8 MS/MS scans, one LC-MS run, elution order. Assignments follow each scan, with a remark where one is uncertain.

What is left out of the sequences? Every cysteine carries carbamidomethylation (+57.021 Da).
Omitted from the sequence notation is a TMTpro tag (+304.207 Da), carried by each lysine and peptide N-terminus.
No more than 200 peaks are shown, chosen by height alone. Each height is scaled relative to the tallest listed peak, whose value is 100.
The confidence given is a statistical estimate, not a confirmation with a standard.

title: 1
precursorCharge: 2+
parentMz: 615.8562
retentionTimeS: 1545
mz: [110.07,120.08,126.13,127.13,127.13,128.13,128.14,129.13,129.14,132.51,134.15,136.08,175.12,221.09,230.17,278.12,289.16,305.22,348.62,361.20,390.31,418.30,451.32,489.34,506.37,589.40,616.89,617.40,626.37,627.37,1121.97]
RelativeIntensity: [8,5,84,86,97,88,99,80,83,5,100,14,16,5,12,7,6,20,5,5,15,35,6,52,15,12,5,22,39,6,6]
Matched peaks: none
ID: not identified

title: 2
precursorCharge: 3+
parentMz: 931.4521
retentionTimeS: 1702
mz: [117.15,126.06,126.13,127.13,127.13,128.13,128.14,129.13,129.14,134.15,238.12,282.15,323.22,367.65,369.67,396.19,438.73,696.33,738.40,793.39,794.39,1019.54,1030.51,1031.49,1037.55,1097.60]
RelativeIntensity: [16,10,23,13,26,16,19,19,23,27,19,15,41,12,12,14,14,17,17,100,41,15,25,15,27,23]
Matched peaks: none
ID: no reliable match

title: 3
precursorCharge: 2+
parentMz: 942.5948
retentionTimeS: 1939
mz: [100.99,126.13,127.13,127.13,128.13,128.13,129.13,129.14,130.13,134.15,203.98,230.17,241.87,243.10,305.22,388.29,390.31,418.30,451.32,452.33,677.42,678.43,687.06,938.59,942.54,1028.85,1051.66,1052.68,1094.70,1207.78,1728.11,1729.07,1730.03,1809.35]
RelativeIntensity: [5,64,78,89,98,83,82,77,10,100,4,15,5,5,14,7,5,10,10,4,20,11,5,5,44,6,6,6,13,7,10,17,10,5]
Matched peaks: none
ID: unassigned

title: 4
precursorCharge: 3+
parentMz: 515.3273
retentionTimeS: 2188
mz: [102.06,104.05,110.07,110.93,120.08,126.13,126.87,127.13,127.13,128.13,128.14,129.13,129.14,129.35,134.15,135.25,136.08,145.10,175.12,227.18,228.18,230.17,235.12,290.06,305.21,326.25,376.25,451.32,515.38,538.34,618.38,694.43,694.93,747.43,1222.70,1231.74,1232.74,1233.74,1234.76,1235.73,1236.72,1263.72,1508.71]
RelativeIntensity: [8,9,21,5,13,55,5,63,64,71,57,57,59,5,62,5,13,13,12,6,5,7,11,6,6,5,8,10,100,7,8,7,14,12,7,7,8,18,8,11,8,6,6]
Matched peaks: none
ID: unassigned

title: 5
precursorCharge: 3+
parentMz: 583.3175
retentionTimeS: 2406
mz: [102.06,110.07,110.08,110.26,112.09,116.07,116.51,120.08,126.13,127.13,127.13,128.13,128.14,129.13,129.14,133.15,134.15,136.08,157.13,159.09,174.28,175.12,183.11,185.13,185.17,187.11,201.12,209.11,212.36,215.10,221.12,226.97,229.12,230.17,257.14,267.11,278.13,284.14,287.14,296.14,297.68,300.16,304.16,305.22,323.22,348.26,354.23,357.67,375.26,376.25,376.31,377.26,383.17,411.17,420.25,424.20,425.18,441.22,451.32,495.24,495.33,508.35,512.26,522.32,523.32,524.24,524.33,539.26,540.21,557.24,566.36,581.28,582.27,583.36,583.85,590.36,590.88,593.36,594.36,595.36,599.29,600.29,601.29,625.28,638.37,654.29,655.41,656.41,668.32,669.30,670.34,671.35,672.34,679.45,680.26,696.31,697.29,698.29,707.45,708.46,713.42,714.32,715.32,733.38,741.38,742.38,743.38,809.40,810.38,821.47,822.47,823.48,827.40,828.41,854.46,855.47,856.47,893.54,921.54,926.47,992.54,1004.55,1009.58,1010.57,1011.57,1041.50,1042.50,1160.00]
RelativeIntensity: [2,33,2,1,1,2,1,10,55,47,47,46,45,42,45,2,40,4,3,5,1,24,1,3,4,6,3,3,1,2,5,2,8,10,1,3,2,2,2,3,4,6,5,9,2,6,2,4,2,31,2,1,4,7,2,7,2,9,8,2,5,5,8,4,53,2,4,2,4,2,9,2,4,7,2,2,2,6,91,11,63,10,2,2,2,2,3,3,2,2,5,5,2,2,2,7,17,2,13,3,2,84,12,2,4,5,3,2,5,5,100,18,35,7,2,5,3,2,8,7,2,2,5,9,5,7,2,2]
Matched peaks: none
ID: no confident match

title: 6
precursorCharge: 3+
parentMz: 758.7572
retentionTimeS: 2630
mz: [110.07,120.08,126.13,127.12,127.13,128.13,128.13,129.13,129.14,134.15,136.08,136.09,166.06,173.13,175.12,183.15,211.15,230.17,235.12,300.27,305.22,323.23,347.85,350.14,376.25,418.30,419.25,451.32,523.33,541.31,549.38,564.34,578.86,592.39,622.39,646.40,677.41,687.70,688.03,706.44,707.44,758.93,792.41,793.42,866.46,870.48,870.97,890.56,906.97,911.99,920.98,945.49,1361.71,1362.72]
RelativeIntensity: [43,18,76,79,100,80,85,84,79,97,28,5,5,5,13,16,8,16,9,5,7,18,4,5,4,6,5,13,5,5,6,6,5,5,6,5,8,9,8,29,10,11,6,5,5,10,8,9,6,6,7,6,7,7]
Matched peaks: none
ID: unknown

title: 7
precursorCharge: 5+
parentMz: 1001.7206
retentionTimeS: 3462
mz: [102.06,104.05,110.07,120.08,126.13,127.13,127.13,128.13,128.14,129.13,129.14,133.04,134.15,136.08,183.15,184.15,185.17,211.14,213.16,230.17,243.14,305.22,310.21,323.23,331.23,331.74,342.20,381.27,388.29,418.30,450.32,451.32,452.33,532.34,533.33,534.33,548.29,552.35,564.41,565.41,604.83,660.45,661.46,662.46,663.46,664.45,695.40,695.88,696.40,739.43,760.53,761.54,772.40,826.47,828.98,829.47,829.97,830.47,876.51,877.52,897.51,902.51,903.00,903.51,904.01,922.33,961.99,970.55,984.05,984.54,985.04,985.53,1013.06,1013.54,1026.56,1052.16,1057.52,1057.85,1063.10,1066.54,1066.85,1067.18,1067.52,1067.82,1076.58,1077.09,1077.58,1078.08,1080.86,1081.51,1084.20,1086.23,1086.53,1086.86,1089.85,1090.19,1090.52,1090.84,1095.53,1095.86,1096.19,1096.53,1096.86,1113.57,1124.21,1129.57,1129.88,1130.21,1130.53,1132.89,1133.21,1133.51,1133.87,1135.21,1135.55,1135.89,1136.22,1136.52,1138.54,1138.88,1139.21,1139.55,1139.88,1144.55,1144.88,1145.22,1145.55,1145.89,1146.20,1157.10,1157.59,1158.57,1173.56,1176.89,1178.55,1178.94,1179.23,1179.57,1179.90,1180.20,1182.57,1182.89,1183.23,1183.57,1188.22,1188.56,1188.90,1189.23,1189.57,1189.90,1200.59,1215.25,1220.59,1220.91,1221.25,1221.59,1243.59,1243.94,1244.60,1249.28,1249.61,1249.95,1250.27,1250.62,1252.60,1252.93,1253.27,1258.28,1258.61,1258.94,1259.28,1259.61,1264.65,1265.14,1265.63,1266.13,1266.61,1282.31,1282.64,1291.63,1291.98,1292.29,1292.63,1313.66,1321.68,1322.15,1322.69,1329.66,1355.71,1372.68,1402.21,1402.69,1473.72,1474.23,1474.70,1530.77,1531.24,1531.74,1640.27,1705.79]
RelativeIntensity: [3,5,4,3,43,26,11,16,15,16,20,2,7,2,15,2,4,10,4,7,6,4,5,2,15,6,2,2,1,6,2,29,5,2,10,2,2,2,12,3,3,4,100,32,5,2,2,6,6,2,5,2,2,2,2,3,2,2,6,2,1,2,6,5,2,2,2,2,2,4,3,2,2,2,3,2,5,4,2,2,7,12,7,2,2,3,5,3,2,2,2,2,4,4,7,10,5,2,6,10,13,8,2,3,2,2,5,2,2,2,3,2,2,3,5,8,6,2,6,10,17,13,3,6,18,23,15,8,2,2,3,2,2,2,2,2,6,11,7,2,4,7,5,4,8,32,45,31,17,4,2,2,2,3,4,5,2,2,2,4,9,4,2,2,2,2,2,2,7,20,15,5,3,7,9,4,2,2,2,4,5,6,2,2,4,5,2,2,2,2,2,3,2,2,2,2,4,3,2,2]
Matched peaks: none
ID: unknown

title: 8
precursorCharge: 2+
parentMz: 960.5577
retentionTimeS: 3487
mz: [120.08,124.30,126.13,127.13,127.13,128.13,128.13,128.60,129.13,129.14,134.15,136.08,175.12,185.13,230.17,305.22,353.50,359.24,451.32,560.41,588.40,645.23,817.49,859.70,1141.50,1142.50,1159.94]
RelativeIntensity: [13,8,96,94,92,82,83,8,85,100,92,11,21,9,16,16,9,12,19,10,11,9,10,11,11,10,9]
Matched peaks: none
ID: no reliable match

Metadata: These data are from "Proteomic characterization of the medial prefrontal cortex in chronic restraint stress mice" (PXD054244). Sample organism: Mus musculus. Sample details: material: medial prefrontal cortex. The digest was prepared with trypsin. Tandem mass spectra were obtained on Orbitrap Fusion Lumos.